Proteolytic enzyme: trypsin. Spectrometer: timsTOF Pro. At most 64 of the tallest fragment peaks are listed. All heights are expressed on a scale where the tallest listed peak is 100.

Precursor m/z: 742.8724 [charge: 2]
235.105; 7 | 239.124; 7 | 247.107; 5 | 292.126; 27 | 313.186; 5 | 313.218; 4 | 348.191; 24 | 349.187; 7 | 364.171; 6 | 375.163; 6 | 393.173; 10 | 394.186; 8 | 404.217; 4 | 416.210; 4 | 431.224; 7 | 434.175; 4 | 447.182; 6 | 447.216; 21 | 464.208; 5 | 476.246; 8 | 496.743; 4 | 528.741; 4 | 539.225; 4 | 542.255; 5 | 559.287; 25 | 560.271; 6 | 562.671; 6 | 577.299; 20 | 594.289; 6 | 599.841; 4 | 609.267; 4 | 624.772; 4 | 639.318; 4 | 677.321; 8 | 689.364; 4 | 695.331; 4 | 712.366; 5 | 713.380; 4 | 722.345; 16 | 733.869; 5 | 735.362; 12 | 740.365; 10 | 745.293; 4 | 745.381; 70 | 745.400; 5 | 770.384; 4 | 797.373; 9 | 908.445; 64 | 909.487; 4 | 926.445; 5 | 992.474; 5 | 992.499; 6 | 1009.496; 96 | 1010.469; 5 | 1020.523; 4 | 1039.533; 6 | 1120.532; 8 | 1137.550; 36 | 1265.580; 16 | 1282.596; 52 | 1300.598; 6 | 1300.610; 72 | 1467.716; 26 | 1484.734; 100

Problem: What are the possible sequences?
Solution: IAYQTYGQLNADK (99%)

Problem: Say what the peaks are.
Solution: 235.105 = int AY, 292.126 = int YQ, 348.191 = b3, 375.163 = int YQT-H2O, 393.173 = int YQT, 447.216 = y4, 476.246 = b4, 496.743 = y9-NH3²⁺, 559.287 = b5-H2O, 560.271 = b5-NH3, 577.299 = b5, 677.321 = y12-H2O²⁺, 712.366 = a6, 722.345 = b6-H2O, 733.869 = precursor-H2O²⁺, 740.365 = b6, 745.381 = y7, 797.373 = b7, 908.445 = y8, 992.474 = y9-NH3, 1009.496 = y9, 1020.523 = b9-H2O, 1120.532 = y10-NH3, 1137.550 = y10, 1282.596 = y11-H2O, 1300.610 = y11, 1484.734 = precursor

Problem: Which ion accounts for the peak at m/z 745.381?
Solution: The peak at m/z 745.381 is the ion y7, which here means the last 7 residues (GQLNADK), charge 1+.